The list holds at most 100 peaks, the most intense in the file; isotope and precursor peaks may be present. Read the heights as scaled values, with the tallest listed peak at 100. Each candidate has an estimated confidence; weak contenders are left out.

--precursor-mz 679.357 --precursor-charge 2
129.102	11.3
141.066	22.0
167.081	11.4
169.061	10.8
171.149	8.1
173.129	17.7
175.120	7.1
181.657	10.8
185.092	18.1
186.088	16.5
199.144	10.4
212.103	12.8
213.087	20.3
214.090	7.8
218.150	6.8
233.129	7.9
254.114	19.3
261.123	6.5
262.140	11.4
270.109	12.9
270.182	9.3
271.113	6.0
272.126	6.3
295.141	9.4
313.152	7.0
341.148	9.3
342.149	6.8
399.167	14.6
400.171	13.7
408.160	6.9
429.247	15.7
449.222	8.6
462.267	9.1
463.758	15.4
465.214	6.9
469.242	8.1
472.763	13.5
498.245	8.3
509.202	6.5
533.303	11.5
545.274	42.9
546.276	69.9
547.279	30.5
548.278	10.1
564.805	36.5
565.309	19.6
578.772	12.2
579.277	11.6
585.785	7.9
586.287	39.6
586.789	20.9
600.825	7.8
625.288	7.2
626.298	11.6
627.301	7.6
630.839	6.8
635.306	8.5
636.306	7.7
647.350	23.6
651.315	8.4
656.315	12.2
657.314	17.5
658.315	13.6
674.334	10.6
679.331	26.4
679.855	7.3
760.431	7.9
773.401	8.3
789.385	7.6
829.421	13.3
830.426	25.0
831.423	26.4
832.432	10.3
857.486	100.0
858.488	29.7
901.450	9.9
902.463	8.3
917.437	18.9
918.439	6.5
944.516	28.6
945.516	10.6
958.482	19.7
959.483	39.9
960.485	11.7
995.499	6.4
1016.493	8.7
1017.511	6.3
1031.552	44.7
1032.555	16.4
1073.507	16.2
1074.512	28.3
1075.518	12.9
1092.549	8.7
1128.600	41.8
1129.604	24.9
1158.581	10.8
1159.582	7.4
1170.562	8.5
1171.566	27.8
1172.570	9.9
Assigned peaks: 141.066 [b2-18], 175.120 [y1], 212.103 [b3-18], 254.114 [internal PSS-18], 272.126 [internal PSS], 429.247 [y8(2+)], 462.267 [y4], 463.758 [y9-18(2+)], 472.763 [y9(2+)], 533.303 [y5], 564.805 [y11(2+)], 565.309 [y11(2+) 13C], 647.350 [y6], 760.431 [y7], 857.486 [y8], 858.488 [y8 13C], 944.516 [y9], 945.516 [y9 13C], 1031.552 [y10], 1032.555 [y10 13C], 1128.600 [y11], 1129.604 [y11 13C]
Best match: GTAPSSPLNATVSR (99%)
PTMs: none
Chemical formula: C56H96N18O21
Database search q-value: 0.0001

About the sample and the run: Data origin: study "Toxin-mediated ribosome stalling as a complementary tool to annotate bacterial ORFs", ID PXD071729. Sample source (organism): Mycobacterium tuberculosis H37Rv. The peptides result from digestion with trypsin. Which instrument? Orbitrap Eclipse.